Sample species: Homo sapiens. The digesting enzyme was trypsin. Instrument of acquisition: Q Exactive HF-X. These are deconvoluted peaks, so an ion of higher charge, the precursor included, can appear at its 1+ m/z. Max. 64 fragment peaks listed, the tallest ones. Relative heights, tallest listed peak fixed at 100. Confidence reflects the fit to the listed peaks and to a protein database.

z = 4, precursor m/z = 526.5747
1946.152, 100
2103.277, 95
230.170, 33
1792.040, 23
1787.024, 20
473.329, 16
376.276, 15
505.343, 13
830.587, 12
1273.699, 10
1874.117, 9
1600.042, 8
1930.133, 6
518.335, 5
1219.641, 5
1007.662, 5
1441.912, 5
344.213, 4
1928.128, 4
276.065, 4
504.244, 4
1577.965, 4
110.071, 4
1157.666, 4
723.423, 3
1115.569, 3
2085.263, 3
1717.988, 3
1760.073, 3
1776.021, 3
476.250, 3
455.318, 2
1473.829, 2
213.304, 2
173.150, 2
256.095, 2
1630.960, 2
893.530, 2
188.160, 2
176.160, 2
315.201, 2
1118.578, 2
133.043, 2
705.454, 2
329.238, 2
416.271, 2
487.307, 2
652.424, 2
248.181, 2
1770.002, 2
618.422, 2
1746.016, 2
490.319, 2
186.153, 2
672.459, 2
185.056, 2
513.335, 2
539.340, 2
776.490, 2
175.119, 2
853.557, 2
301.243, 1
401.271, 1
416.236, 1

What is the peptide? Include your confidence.
[TMT6plex]-NC[Carbamidomethyl]PSLK[TMT6plex]DK[TMT6plex]PK[TMT6plex] [very high]

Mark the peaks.
133.043	immonium C(cam)
230.170	tag ion
344.213	b1+
376.276	y1+
455.318	y2-H2O+
473.329	y2+
476.250	a2+
504.244	b2+
830.587	y3+
1273.699	b7+
1600.042	y8+
1630.960	b8+
1760.073	y9+
2103.277	precursor+

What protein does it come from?
Caspase-1 (CASP1, P29466), residues 269 to 278.